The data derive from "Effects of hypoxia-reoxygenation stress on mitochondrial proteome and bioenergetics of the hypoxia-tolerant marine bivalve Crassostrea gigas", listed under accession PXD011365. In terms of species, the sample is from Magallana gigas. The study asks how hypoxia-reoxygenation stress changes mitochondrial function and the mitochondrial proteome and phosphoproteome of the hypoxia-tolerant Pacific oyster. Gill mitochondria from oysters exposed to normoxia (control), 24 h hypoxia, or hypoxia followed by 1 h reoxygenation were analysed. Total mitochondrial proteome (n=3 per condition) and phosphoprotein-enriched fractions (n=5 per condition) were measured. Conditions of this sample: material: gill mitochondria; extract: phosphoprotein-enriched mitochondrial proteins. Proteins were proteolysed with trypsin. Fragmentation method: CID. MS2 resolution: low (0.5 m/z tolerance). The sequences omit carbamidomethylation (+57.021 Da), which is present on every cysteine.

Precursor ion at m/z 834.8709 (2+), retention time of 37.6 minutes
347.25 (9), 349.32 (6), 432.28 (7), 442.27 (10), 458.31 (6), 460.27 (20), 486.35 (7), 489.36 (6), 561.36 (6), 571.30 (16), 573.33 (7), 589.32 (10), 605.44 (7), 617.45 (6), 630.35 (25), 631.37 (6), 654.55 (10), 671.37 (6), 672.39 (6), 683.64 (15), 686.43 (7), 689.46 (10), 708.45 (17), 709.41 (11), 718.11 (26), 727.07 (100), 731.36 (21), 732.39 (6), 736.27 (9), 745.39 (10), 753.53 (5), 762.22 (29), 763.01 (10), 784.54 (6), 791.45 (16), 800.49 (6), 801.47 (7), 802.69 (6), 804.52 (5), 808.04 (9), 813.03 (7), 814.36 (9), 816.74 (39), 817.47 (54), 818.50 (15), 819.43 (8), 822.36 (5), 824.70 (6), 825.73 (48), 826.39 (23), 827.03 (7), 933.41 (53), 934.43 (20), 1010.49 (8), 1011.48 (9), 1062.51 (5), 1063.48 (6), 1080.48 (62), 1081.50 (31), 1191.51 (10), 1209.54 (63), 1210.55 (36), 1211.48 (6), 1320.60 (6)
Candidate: TDSGVEFTTTGSHSDK
ID confidence: 99%
Not ruled out: nothing close
Mods: none | Elemental formula: C68H105N19O30 | Calculated monoisotopic mass: 1667.7275 Da | Error: -0.1 ppm | Explained intensity: 61% | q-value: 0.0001
Labelled peaks: 349.32 (y3); 432.28 (a5); 442.27 (b5-H2O); 460.27 (b5); 486.35 (y4); 561.36 (a6); 571.30 (b6-H2O); 573.33 (y5); 589.32 (b6); 605.44 (y11++); 630.35 (y6); 631.37 (y6 isotope); 683.64 (y13++); 727.07 (y14++); 731.36 (y7); 732.39 (y7 isotope); 736.27 (b7); 784.54 (y15++); 814.36 (y8-H2O); 825.73 (precursor-H2O++); 933.41 (y9); 934.43 (y9 isotope); 1011.48 (a10); 1062.51 (y10-H2O); 1063.48 (y10-NH3); 1080.48 (y10); 1081.50 (y10 isotope); 1191.51 (y11-H2O); 1209.54 (y11); 1210.55 (y11 isotope); 1320.60 (b13)